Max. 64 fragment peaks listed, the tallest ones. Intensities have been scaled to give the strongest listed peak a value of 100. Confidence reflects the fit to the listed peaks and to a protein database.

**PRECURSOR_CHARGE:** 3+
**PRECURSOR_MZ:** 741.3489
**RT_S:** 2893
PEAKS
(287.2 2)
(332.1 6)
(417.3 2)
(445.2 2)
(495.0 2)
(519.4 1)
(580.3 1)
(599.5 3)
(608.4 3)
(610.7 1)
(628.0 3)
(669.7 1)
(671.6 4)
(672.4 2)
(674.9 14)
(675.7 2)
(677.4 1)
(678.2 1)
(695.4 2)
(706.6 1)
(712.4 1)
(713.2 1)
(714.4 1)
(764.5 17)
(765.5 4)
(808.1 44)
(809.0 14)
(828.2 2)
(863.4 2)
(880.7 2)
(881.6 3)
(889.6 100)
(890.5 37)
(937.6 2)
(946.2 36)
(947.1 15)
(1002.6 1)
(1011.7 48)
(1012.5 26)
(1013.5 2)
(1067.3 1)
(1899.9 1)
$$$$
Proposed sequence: AEMLYSGESGPDDKYYVGIK
Estimated probability: 0.90
Alternative assignments: n/a
PTMs: none | Molecular formula: C99H148N22O34S | Cleavages seen: 8 of 19 | Source protein: Elongation factor 2 (TCDM_01229, V5DRS6) | Position in protein: 351-370 | Residues whose order the peaks leave open: A1-E2, G7-E8, P11-K20
Fragment ions: {"b3": 332.1, "b4": 445.2, "y10++": 599.5, "b5": 608.4, "y11++": 628.0, "y12++": 671.6, "y18+++": 674.9, "b6": 695.4, "y14++": 764.5, "y15++": 808.1, "y16-H2O++": 880.7, "b8": 881.6, "y16++": 889.6, "y17++": 946.2, "y18++": 1011.7}

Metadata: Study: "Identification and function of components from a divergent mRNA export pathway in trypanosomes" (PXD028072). Species of origin: Trypanosoma cruzi Dm28c. Recorded for this sample: strain: Dm28c; genotype: wild type. The digest was prepared with trypsin. The experiment used LTQ Orbitrap XL ETD as its mass spectrometer. Low-resolution MS/MS; allow 0.5 m/z on fragment masses.